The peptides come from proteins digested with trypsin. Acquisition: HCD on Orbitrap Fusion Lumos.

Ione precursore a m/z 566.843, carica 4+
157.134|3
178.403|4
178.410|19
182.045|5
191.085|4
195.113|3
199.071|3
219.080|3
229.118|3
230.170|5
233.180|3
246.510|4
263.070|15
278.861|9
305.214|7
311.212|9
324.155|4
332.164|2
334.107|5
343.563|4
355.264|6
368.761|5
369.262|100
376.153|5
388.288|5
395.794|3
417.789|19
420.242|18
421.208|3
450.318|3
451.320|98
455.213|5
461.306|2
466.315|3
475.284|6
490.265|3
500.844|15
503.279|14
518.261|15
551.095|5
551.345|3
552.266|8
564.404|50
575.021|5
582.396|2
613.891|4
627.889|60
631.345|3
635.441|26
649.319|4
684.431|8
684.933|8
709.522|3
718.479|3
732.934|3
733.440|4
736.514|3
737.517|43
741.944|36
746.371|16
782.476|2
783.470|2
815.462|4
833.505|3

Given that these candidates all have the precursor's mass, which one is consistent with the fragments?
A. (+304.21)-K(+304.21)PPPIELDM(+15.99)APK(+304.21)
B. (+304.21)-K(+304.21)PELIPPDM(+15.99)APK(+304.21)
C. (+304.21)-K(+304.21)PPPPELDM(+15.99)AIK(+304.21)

Answer: C

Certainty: 99%
Fragment ions:
internal M(+15.99)A-CO 191.085
internal PP 195.113
internal M(+15.99)A 219.080
internal LD 229.118
internal DM(+15.99) 263.070
tag ion 305.214
internal PPE 324.155
internal M(+15.99)AI 332.164
internal DM(+15.99)A 334.107
b1²⁺ 369.262
internal LDM(+15.99) 376.153
b2²⁺ 417.789
internal PPPE 421.208
y1 451.320
internal PELD 455.213
b3²⁺ 466.315
internal PPPPE 518.261
internal PPELD 552.266
y2 564.404
b6²⁺ 627.889
internal PPPPEL 631.345
y3 635.441
internal PPPELD 649.319
b7²⁺ 684.431
b7²⁺+i 684.933
a1 709.522
y4-CH4SO 718.479
b8-H2O²⁺ 732.934
b8-H2O²⁺+i 733.440
b1 737.517
b8²⁺ 741.944
y4 782.476
b9²⁺ 815.462
y5-CH4SO 833.505